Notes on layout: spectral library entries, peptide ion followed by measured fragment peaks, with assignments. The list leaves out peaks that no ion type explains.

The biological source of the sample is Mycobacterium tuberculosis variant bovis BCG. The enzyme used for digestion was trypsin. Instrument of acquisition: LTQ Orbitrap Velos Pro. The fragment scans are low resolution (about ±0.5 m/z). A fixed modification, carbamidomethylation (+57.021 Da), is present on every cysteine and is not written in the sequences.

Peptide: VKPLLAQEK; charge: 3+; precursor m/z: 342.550
{228.13, 10%} (b2)
{238.20, 18%} (y4++)
{258.14, 3%} (y2-H2O)
{276.23, 42%} (y2 or b5++)
{294.77, 15%} (y5++)
{311.79, 15%} (b6++)
{386.18, 8%} (y3-H2O)
{399.85, 33%} (y7++)
{404.20, 26%} (y3)
{405.22, 4%} (y3 13C)
{438.36, 14%} (b4)
{463.89, 23%} (y8++)
{475.22, 100%} (y4)
{476.20, 20%} (y4 13C)
{551.37, 10%} (b5)
{588.31, 6%} (y5)
Estimated confidence: 99%

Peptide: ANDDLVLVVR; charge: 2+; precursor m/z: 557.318
{175.10, 6%} (y1)
{186.07, 6%} (b2)
{274.21, 33%} (y2)
{301.11, 8%} (b3)
{373.30, 44%} (y3)
{374.27, 5%} (y3 13C)
{399.19, 5%} (b4-NH3)
{416.19, 11%} (b4)
{486.39, 100%} (y4)
{487.41, 18%} (y4 13C)
{501.26, 3%} (a5)
{511.26, 7%} (b5-H2O)
{512.29, 11%} (b5-NH3)
{513.35, 4%} (b5-NH3 13C)
{529.27, 30%} (b5)
{530.24, 4%} (b5 13C)
{548.47, 22%} (precursor-H2O++)
{585.48, 67%} (y5)
{586.44, 18%} (y5 13C)
{600.36, 3%} (a6)
{610.32, 5%} (b6-H2O)
{611.31, 31%} (b6-NH3)
{612.35, 6%} (b6-NH3 13C)
{628.31, 33%} (b6)
{629.33, 5%} (b6 13C)
{698.54, 20%} (y6)
{699.54, 6%} (y6 13C)
{723.45, 4%} (b7-H2O)
{724.40, 16%} (b7-NH3)
{725.41, 5%} (b7-NH3 13C)
{741.40, 18%} (b7)
{742.52, 3%} (b7 13C)
{813.60, 20%} (y7)
{814.61, 5%} (y7 13C)
{822.50, 3%} (b8-H2O)
{823.45, 12%} (b8-NH3)
{824.55, 4%} (b8-NH3 13C)
{840.46, 23%} (b8)
{841.52, 6%} (b8 13C)
{922.50, 4%} (b9-NH3)
{928.59, 31%} (y8)
{929.61, 9%} (y8 13C)
{939.53, 12%} (b9)
{940.47, 4%} (b9 13C)
Estimated confidence: 99%

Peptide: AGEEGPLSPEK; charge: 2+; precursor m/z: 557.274
{258.11, 12%} (b3)
{369.14, 9%} (b4-H2O)
{373.26, 77%} (y3)
{374.27, 11%} (y3 13C)
{387.18, 27%} (b4)
{426.26, 8%} (b5-H2O)
{444.23, 15%} (b5)
{460.30, 66%} (y4)
{461.29, 9%} (y4 13C)
{493.36, 16%} (y9++)
{548.42, 55%} (precursor-H2O++)
{626.38, 16%} (a7)
{636.30, 13%} (b7-H2O)
{654.33, 37%} (b7)
{670.45, 67%} (y6)
{671.43, 27%} (y6 13C)
{723.38, 19%} (b8-H2O)
{727.42, 100%} (y7)
{728.49, 23%} (y7 13C)
{741.39, 45%} (b8)
{742.37, 10%} (b8 13C)
{856.50, 42%} (y8)
{857.49, 12%} (y8 13C)
{967.46, 10%} (b10)
Estimated confidence: 99%

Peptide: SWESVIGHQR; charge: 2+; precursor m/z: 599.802
{246.09, 17%} (a2)
{274.08, 29%} (b2)
{303.21, 12%} (y2)
{403.22, 11%} (b3)
{440.22, 17%} (y3)
{441.28, 6%} (y3 13C)
{463.35, 21%} (y8++)
{472.08, 14%} (b4-H2O)
{490.24, 11%} (b4)
{497.25, 100%} (y4)
{498.22, 17%} (y4 13C)
{556.47, 8%} (y9++)
{589.18, 12%} (b5)
{591.02, 57%} (precursor-H2O++)
{610.35, 83%} (y5)
{611.38, 23%} (y5 13C)
{684.32, 7%} (b6-H2O)
{702.51, 7%} (b6)
{709.39, 22%} (y6)
{710.44, 8%} (y6 13C)
{759.50, 7%} (b7)
{796.44, 52%} (y7)
{797.51, 18%} (y7 13C)
{896.46, 12%} (b8)
{897.48, 7%} (b8 13C)
{925.47, 39%} (y8)
{926.41, 16%} (y8 13C)
Estimated confidence: 99%

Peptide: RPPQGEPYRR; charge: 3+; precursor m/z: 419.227
{175.07, 12%} (y1)
{254.12, 8%} (b2)
{296.19, 100%} (y4++)
{367.29, 8%} (y9+++)
{413.51, 33%} (precursor-H2O+++)
{479.24, 7%} (b4)
{480.31, 2%} (b4 13C)
{494.32, 3%} (y3)
{501.91, 22%} (y8++)
{536.27, 7%} (b5)
{537.35, 3%} (b5 13C)
{541.46, 20%} (b9++ or y9-H2O++)
{550.47, 77%} (y9++)
{574.32, 17%} (y4-NH3)
{575.25, 5%} (y4-NH3 13C)
{591.25, 16%} (y4)
{592.36, 4%} (y4 13C)
{648.29, 8%} (b6-NH3)
{649.31, 4%} (b6-NH3 13C)
{665.31, 45%} (b6)
{666.32, 15%} (b6 13C)
{925.38, 3%} (b8)
Estimated confidence: 99%

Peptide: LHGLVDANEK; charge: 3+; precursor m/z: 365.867
{231.15, 8%} (y4++)
{260.75, 38%} (b5++)
{276.21, 5%} (y2)
{288.71, 74%} (y5++)
{318.28, 57%} (b6++)
{338.28, 7%} (y6++)
{353.92, 40%} (b7++)
{390.23, 27%} (y3)
{391.20, 4%} (y3 13C)
{421.29, 25%} (b4)
{422.30, 5%} (b4 13C)
{461.28, 44%} (y4)
{462.25, 6%} (y4 13C)
{520.34, 52%} (b5)
{521.37, 10%} (b5 13C)
{558.28, 18%} (y5-H2O)
{576.29, 100%} (y5)
{577.28, 19%} (y5 13C)
{635.40, 7%} (b6)
{636.41, 2%} (b6 13C)
Estimated confidence: 99%